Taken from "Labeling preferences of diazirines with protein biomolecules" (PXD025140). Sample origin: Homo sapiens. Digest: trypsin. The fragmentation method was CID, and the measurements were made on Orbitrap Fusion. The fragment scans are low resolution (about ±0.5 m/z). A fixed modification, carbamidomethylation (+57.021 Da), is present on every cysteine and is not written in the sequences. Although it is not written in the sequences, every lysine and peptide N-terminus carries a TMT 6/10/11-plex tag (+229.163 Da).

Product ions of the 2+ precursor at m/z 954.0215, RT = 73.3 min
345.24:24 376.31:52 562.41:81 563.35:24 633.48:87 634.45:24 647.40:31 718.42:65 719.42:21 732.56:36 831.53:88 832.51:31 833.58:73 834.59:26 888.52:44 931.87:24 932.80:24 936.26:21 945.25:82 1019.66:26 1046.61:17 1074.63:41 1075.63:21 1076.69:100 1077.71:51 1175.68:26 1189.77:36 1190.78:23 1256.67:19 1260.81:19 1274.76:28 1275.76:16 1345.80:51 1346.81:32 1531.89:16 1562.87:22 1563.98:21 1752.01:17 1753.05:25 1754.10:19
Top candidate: DGSGTALGWTVAWK
Confidence: almost certain
PTMs: only the fixed ones
Theoretical neutral mass: 1906.0354 Da
Intensity explained: 91%
Bond coverage: 10 of 13
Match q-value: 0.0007
Protein: Streptavidin (P22629)
Observed mass: 1906.028 Da
Specificity: one end was not made by the enzyme
Fragment ions: {"345.24": "b1", "376.31": "y1", "562.41": "y2", "563.35": "y2 iso1", "633.48": "y3", "634.45": "y3 iso1", "647.40": "b5", "718.42": "b6", "719.42": "b6 iso1", "732.56": "y4", "831.53": "b7", "832.51": "b7 iso1", "833.58": "y5", "834.59": "y5 iso1", "888.52": "b8", "945.25": "p-H2O++", "1019.66": "y6", "1046.61": "a9", "1074.63": "b9", "1075.63": "b9 iso1", "1076.69": "y7", "1077.71": "y7 iso1", "1175.68": "b10", "1189.77": "y8", "1190.78": "y8 iso1", "1256.67": "b11-H2O", "1260.81": "y9", "1274.76": "b11", "1275.76": "b11 iso1", "1345.80": "b12", "1346.81": "b12 iso1", "1531.89": "b13", "1562.87": "y13", "1563.98": "y13 iso1"}